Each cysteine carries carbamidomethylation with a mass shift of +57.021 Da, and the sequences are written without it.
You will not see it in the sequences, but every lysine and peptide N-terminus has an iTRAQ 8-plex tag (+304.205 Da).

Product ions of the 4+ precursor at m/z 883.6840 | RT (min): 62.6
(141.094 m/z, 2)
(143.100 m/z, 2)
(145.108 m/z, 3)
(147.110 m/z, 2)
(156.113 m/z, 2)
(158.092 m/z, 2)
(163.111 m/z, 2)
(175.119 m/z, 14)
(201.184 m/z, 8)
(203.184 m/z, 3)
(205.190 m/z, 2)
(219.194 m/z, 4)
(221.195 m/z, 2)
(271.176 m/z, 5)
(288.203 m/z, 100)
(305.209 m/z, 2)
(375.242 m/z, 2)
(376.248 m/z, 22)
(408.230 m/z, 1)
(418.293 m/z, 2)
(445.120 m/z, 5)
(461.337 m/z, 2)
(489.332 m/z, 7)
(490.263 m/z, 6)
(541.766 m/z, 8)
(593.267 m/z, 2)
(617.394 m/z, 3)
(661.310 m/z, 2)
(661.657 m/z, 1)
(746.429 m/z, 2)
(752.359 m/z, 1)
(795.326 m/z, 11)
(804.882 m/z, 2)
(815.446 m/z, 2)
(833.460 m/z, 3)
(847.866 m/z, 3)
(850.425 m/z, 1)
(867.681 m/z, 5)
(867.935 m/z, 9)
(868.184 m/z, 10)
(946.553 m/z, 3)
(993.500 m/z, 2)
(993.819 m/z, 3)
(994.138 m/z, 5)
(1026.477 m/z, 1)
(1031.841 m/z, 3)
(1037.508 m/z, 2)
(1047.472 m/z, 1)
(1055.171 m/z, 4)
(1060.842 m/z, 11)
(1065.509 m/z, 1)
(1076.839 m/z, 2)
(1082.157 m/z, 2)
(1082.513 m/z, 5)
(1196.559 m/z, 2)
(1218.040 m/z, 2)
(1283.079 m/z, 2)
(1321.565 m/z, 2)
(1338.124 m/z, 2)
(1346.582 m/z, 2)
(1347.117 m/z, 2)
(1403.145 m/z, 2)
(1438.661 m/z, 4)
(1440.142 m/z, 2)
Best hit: AIQESLLTNM[+15.9949]EGRCPGGLSDSSRFDSDLR
Estimated probability: 0.90
Also possible: none
PTMs: oxidation on M10
Chemical formula: C138[13C]7H239N44[15N]O53S2
Explained intensity: 65%
Source protein: Ankyrin repeat domain 13a (Ankrd13a, A0A8I5ZL63)
Location: 746-774
Neutral mass: 3530.707 Da
Annotation: 175.119: y1, 288.203: y2, 490.263: y4, 752.359: y6, 1082.513: y9, 541.766: y9 2+, 804.882: y15 2+, 661.310: y18 3+, 376.248: b1, 489.332: b2, 617.394: b3, 746.429: b4, 833.460: b5, 946.553: b6, 158.092: y1-NH3, 271.176: y2-NH3, 1065.509: y9-NH3, 1047.472: y19-NH3 2+, 815.446: b5-H2O, 461.337: a2, 867.681: p-CH4SO 4+, 305.209: cleaved tag, 867.935: p-CH4SO 4+ iso1, 868.184: p-CH4SO 4+ iso2

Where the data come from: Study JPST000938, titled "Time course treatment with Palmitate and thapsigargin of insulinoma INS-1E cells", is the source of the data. The specimen is from Rattus rattus. Experimental condition: material: INS-1E insulinoma cells; strain: INS-1E. Enzyme used for proteolysis: trypsin. Mass spectrometer: LTQ Orbitrap Velos. Fragmentation method: HCD.